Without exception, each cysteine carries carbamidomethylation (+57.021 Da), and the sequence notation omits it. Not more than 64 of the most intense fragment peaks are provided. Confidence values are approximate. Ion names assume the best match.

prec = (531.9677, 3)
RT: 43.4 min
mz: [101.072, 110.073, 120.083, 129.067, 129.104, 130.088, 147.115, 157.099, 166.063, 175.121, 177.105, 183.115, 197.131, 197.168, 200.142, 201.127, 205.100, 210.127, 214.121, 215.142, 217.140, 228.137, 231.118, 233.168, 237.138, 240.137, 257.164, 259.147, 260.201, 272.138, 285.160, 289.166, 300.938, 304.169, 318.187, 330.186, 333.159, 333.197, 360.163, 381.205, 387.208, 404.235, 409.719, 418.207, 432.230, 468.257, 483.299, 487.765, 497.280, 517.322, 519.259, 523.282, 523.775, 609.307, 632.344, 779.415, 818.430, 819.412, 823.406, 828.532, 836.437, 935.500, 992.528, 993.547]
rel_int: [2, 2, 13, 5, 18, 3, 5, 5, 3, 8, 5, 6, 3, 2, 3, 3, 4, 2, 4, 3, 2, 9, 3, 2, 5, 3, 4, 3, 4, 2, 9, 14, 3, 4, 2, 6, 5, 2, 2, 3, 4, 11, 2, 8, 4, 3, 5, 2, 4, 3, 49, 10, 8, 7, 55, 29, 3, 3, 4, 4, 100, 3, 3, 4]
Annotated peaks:
y1 +K 147.12
y2 +I 260.20
y8 993.55
y8^2 497.28
y1-NH3 130.09
Q immonium 101.07
H immonium 110.07
Top candidate: KIMDLPQEHLEIK (high, 90%)
Molecular formula: C71H120N18O21S; Calculated monoisotopic mass: 1592.8596 Da; Intensity explained: 5%; Bond coverage: 3 of 12; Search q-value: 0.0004; Organism: Carnobacterium maltaromaticum; Measured neutral mass: 1592.881 Da

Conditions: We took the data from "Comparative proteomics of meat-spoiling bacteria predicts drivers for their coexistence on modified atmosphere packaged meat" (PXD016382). The peptides result from digestion with trypsin. Instrument and fragmentation method: Q Exactive HF-X, HCD.